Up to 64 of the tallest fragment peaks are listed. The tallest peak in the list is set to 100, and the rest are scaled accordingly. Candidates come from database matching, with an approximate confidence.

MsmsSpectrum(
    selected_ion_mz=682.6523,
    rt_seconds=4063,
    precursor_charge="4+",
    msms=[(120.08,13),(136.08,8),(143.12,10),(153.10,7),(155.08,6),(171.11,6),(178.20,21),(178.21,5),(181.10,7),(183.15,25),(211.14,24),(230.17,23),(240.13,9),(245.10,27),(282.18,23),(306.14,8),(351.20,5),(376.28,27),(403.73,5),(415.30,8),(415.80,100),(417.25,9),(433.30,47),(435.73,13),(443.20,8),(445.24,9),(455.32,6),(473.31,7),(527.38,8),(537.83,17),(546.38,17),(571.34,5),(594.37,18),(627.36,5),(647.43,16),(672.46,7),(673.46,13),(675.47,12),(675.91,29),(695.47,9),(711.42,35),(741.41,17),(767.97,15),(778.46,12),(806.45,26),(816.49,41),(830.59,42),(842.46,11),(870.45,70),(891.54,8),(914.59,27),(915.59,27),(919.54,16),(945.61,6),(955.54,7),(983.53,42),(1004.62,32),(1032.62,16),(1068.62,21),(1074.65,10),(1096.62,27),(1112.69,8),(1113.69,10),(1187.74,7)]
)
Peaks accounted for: 376.28 = y1 | 830.59 = y3 | 415.80 = y3++ | 945.61 = y4 | 473.31 = y4++ | 1074.65 = y5 | 537.83 = y5++ | 1187.74 = y6 | 594.37 = y6++ | 675.91 = y7++ | 711.42 = y8++ | 767.97 = y9++ | 816.49 = y10++ | 627.36 = b5 | 741.41 = b6 | 870.45 = b7 | 435.73 = b7++ | 983.53 = b8 | 1096.62 = b9 | 806.45 = b7-CH4SO | 919.54 = b8-CH4SO | 1032.62 = b9-CH4SO | 842.46 = a7 | 955.54 = a8 | 1068.62 = a9 | 183.15 = internal-PL-CO | 211.14 = internal-PL | 282.18 = internal-PLA | 445.24 = internal-PLAY | 455.32 = internal-PK(+229.16) | 136.08 = imm Y | 230.17 = intact tag
Putative peptide: M(+15.99)LRPLNELLPLAYIEDPK(+229.16)K(+229.16)
ID confidence: probable, 95%
Elemental formula: C120[13C]8H213N27[15N]2O33S; Calculated mass: 2726.5810 Da; Mass error: -0.3 ppm; Matched intensity: 64%; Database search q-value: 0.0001; Protein's organism: Mus musculus; Observed mass: 2726.580 Da

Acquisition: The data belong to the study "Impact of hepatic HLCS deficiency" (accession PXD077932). The sample is from Mus musculus. Sample details: run type: fraction series; material: liver; genotype: Hlcs floxed; time: 24 h fasted; tmt mix: eGFP-injected control and iCre-injected Hlcs liver knockout; fraction: 11. Digest: trypsin. Which instrument and fragmentation? Orbitrap Fusion Lumos and HCD.